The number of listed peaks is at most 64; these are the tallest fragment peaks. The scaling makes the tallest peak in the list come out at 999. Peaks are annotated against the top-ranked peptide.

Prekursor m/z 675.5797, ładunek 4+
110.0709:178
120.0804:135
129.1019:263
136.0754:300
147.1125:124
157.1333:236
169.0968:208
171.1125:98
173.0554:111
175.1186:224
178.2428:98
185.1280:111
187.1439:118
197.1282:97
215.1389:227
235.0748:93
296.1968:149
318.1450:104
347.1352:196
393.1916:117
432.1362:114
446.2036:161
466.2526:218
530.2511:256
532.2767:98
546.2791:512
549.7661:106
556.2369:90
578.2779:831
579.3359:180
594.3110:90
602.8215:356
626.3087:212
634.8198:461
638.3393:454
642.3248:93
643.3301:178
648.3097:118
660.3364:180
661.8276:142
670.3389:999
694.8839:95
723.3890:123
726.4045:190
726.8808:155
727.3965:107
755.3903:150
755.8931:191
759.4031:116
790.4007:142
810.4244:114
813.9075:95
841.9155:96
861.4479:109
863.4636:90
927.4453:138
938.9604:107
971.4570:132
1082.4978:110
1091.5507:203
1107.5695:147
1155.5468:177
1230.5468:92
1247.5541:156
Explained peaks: Imm-H = 110.0709 | Imm-F = 120.0804 | internal LA-CO = 157.1333 | internal GL = 171.1125 | internal GD = 173.0554 | y1+ = 175.1186 | internal LA = 185.1280 | a2+ = 187.1439 | b2-H2O+ = 197.1282 | b2+ = 215.1389 | b3-H2O+ = 296.1968 | internal VW[Dioxidation] = 318.1450 | internal W[Dioxidation]Q = 347.1352 | y3+ = 393.1916 | internal VW[Dioxidation]Q = 446.2036 | y4-CH4SO+ = 466.2526 | y4+ = 530.2511 | b4+ = 532.2767 | y10-CH4SO++ = 546.2791 | y9++ = 549.7661 | y10++ = 578.2779 | y5-CH4SO+ = 579.3359 | y11-CH4SO++ = 602.8215 | y5-NH3+ = 626.3087 | y11++ = 634.8198 | y12-CH4SO++ = 638.3393 | b5-H2O+ = 642.3248 | y5+ = 643.3301 | b5+ = 660.3364 | y12-NH3++ = 661.8276 | y12++ = 670.3389 | y13-CH4SO++ = 694.8839 | y14-CH4SO++ = 723.3890 | y6-CH4SO+ = 726.4045 | y13++ = 726.8808 | y14++ = 755.3903 | y14++ isotope = 755.8931 | b6+ = 759.4031 | y6+ = 790.4007 | y7-CH4SO+ = 863.4636 | y10-CH4SO+ = 1091.5507 | y10+ = 1155.5468 | b12+ = 1247.5541
Proposed sequence: LTVW[Dioxidation]QVSGDGDGLAIGGNHFIHAM[Oxidation]R, high
Elemental formula: C117H179N35O37S
Monoisotopic mass: 2698.2922 Da
Error: -0.9 ppm
Backbone bonds with an ion: 15 of 24

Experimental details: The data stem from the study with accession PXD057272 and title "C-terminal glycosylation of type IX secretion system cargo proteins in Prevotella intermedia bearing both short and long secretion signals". Species of origin: Prevotella intermedia ATCC 25611 = DSM 20706. Sample details: strain: ATCC 25611; medium: brain-heart infusion and tryptic soy broth with hemin, vitamin K and cysteine; time: 24 h growth. Proteins were subjected to digestion with trypsin. Mass spectrometer: Orbitrap Fusion Lumos.